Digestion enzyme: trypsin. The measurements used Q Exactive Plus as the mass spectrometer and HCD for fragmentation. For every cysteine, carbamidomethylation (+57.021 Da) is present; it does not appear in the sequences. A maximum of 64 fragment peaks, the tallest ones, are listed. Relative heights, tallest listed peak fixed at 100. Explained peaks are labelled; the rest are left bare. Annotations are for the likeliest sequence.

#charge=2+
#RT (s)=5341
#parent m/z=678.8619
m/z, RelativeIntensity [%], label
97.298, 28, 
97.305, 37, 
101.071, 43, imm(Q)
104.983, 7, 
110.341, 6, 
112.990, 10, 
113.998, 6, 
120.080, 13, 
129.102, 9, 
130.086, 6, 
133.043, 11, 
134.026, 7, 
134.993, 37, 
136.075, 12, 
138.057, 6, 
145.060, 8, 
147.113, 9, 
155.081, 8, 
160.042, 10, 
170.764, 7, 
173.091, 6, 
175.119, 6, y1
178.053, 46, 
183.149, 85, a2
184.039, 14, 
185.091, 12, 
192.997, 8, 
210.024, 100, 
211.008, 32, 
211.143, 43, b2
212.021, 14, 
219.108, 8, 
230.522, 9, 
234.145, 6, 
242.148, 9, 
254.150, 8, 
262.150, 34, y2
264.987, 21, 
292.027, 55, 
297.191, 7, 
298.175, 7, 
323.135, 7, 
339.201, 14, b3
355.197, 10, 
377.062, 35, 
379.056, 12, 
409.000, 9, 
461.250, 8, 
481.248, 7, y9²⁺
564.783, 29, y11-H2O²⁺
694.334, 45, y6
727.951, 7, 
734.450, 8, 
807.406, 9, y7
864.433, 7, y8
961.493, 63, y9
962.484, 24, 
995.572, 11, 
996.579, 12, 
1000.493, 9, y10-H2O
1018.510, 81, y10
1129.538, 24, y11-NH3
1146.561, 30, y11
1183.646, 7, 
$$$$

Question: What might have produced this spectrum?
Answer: PLQGPGLTTTESR
Confidence: high, 99%

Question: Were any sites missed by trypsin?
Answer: None present.

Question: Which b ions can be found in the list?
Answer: b2 and b3.

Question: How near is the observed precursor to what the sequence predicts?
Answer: theoretical_mz=678.8595; error=+3.5 ppm.